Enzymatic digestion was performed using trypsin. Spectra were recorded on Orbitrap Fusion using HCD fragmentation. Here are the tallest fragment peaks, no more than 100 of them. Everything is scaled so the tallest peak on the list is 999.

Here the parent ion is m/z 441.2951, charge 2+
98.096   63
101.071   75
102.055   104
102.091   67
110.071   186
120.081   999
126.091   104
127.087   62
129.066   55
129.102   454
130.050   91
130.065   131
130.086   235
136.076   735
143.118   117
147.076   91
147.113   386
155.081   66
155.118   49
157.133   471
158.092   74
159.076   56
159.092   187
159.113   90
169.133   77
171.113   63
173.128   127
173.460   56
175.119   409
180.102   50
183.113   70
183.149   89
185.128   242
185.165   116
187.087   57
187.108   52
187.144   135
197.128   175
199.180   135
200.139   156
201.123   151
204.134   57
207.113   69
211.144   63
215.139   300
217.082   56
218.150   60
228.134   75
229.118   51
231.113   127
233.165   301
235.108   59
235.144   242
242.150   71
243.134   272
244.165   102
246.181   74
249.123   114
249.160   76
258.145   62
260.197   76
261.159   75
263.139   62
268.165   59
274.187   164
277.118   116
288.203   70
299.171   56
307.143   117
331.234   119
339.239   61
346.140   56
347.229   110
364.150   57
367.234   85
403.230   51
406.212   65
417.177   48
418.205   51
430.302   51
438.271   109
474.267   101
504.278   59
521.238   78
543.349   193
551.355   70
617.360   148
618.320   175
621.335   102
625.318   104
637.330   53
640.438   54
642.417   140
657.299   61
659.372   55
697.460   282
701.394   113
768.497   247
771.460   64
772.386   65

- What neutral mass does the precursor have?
  880.576 Da. Working: subtract the proton mass 1.00728 from the m/z, then multiply by 2.

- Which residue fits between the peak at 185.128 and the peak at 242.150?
  Between the peaks lies a gap of 57.022, matching glycine (G), for which the residue mass is 57.021.

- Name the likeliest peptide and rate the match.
  IAGPLVIAK
How sure: almost certain, 99%

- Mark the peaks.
  * 129.102 = y1-H2O
* 130.086 = y1-NH3
* 147.113 = y1
* 157.133 = a2
* 185.128 = b2
* 200.139 = y2-H2O
* 201.123 = y2-NH3
* 218.150 = y2
* 242.150 = b3
* 331.234 = y3
* 430.302 = y4
* 551.355 = b6
* 640.438 = y6
* 697.460 = y7
* 768.497 = y8